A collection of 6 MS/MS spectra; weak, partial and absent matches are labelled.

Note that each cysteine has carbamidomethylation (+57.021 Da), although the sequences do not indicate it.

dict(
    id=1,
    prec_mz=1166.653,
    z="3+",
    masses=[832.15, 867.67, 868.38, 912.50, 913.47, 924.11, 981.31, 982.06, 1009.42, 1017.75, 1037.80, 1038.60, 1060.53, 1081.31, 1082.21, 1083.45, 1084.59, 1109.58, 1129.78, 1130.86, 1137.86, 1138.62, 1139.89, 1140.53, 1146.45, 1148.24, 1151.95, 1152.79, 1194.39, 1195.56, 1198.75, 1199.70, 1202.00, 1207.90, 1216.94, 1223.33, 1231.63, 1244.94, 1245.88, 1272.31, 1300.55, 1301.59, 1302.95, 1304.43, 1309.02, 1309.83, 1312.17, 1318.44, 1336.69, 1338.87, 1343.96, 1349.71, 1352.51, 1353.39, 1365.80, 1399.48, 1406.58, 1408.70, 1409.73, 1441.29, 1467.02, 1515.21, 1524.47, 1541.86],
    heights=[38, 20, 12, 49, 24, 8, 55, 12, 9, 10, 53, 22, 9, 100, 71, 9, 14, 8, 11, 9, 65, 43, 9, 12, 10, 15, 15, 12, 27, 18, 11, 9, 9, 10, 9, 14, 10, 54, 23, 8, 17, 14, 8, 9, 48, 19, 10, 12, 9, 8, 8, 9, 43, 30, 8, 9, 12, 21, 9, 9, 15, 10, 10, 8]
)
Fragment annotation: 912.50 (y9); 832.15 (y17++); 867.67 (y18++); 924.11 (y19++); 981.31 (y20++); 1037.80 (y21++); 1081.31 (y22++); 1137.86 (y23++); 1194.39 (y24++); 1244.94 (y25++); 1352.51 (y27++); 1408.70 (y28++); 1009.42 (b9); 1336.69 (b12); 1406.58 (b13-NH3); 1309.02 (y26++ or y13); 913.47 (y9 M+1)
Assignment: TFTTDDLSQTLLSLNLAPSAVLIAVPGKPSVISK selected as M+1
ID confidence: medium
Competing matches: TFTTDDLSQTLLSLN(+0.98)LAPSAVLIAVPGKPSVISK - very low
Neutral mass: 3496.937 Da (M+1 peak)

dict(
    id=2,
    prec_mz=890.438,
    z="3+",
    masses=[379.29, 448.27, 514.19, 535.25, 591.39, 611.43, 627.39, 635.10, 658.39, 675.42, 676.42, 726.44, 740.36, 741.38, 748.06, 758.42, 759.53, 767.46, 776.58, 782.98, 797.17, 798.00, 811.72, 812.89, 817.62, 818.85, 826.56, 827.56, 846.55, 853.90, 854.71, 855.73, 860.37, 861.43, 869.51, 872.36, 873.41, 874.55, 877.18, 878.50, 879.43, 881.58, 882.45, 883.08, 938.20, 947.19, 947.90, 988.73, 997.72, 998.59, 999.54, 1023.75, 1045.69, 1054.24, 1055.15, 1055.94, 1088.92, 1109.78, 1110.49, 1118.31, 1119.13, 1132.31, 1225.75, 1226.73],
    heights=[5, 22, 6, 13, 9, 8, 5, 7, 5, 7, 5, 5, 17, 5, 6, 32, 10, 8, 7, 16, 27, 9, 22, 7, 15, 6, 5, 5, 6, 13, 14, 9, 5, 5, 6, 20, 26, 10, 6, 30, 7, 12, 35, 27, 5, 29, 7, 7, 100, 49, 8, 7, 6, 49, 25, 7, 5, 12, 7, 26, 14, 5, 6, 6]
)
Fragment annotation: 767.46 (y6); 882.45 (y7); 797.17 (y14++); 854.71 (y15++); 883.08 (y16++); 997.72 (y18++); 1054.24 (y19++); 675.42 (b6); 776.58 (b7); 1109.78 (y20-H2O++); 658.39 (b6-NH3); 758.42 (b7-H2O); 759.53 (b7-H2O M+1)
Assignment: FASQQLTEGN(+0.98)PNIADLSDTHRPTR
ID confidence: very low
Competing matches: FASQQLTEGNPN(+0.98)IADLSDTHRPTR - very low; FASQQLTEGNPNIADLSDTHRPTR selected as M+1 - very low
Neutral mass: 2668.292 Da

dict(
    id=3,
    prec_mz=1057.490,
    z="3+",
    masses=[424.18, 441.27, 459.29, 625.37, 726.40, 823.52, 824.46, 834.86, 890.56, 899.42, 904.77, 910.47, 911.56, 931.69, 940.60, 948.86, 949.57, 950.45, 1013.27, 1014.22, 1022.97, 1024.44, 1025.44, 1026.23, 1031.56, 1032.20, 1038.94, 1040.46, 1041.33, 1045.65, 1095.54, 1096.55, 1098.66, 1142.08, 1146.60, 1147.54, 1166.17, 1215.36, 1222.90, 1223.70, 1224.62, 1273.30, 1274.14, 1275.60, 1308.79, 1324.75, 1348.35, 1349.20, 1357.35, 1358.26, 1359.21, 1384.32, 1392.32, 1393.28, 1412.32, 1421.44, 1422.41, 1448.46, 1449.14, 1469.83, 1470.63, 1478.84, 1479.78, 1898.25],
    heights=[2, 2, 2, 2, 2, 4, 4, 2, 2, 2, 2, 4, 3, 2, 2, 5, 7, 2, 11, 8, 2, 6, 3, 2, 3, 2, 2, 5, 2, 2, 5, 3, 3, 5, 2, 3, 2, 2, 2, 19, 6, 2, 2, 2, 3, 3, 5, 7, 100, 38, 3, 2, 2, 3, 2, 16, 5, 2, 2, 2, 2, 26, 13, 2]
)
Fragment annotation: 625.37 (y5); 726.40 (y6); 823.52 (y7); 910.47 (y8); 1024.44 (y9); 1095.54 (y10); 949.57 (y17++); 1013.27 (y18++); 1098.66 (y20++); 1142.08 (y21++); 1273.30 (y23++); 1308.79 (y24++); 1357.35 (y25++); 1421.44 (y27++); 1448.46 (b28++); 940.60 (y17-H2O++); 1348.35 (y25-H2O++); 911.56 (y8 M+1); 1025.44 (y9 M+1); 1096.55 (y10 M+1)
Assignment: SQNGAPAVYSAVKPSDSWTQ(+0.98)ANSPTGYEEK
ID confidence: low
Competing matches: SQNGAPAVYSAVKPSDSWTQAN(+0.98)SPTGYEEK - very low
Neutral mass: 3169.448 Da

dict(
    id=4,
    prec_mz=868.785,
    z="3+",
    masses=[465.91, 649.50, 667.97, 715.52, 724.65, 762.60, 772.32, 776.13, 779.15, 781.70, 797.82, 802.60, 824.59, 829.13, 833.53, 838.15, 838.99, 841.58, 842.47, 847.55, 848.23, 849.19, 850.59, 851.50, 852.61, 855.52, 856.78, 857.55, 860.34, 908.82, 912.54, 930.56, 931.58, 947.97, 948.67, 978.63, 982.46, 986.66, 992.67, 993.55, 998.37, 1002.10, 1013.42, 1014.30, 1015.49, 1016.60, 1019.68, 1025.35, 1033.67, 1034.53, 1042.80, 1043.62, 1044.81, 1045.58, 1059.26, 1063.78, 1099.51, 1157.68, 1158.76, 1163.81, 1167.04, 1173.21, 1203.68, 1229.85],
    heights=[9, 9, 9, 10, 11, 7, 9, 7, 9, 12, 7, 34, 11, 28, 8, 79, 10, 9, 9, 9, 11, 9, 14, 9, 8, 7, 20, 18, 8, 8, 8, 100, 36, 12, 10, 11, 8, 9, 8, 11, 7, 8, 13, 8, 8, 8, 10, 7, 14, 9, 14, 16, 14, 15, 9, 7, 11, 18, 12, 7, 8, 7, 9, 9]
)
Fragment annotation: 649.50 (y5); 762.60 (y6); 833.53 (y7); 930.56 (y8); 465.91 (y8++); 1043.62 (y9); 1157.68 (y10); 667.97 (b12++); 724.65 (b13++); 781.70 (b14++); 838.15 (b15++); 978.63 (b18++); 1042.80 (b19++); 1229.85 (b22++); 912.54 (y8-H2O); 715.52 (b13-H2O++); 1163.81 (b21-H2O++); 931.58 (y8 M+1); 1158.76 (y10 M+1)
Assignment: AMTKPESLEMDTLNLPALQIFNK
ID confidence: fairly high
Chemical formula: C115H190N28O36S2
Neutral mass: 2603.333 Da

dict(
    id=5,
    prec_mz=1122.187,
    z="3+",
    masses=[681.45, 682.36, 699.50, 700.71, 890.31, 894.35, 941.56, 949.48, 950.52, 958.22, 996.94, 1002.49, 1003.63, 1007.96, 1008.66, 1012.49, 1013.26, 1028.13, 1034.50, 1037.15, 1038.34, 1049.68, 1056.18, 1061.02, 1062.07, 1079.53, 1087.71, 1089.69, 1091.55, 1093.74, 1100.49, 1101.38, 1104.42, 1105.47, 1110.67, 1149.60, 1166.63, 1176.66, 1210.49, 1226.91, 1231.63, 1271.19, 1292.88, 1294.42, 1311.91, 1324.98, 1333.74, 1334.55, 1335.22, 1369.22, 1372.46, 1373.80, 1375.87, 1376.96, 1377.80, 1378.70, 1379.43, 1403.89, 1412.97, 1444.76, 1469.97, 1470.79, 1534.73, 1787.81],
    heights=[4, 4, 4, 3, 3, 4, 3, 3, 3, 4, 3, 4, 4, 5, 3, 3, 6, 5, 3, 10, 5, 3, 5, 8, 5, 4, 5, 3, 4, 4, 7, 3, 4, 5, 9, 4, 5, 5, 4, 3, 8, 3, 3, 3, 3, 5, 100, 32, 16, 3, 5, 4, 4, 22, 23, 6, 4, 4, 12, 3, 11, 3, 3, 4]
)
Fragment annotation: no assignments
Assignment: none found
Neutral mass: 3363.539 Da

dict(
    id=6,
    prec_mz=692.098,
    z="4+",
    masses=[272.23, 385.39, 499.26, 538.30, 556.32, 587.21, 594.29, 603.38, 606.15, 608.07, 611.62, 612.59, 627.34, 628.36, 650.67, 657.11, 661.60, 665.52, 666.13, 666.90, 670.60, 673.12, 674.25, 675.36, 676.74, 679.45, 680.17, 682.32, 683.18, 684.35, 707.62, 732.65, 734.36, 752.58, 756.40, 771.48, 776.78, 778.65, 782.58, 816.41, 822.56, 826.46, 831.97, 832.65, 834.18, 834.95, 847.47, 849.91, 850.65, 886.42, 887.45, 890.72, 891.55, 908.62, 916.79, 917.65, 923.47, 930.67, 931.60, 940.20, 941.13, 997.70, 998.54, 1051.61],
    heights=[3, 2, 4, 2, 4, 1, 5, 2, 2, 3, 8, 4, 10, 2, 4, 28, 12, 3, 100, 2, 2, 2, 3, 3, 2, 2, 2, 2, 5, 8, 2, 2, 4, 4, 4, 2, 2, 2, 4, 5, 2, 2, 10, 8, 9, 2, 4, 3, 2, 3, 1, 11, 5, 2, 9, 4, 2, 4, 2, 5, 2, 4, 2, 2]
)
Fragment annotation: 272.23 (y2); 499.26 (y4); 627.34 (y6); 684.35 (y7); 771.48 (y8); 886.42 (y9); 816.41 (y15++); 666.13 (y18+++); 834.18 (b14++); 890.72 (b15++); 628.36 (y6 M+1); 887.45 (y9 M+1)
Assignment: AQ(+0.98)EIAQQNHLPCIYLVDSGGANLPR
ID confidence: very low
Competing matches: AQEIAQQ(+0.98)NHLPCIYLVDSGGANLPR - very low; AQEIAQ(+0.98)QNHLPCIYLVDSGGANLPR - very low; AQEIAQQN(+0.98)HLPCIYLVDSGGANLPR - very low
Neutral mass: 2764.363 Da

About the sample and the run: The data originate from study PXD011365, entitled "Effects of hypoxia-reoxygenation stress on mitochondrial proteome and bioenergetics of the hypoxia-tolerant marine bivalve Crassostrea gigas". This one is from Magallana gigas. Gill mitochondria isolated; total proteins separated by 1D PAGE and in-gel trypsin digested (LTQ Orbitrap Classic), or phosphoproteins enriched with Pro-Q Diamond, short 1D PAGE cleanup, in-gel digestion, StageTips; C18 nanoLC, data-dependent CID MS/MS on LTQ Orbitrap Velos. Cleaved with trypsin. Fragment m/z values are accurate only to about 0.5.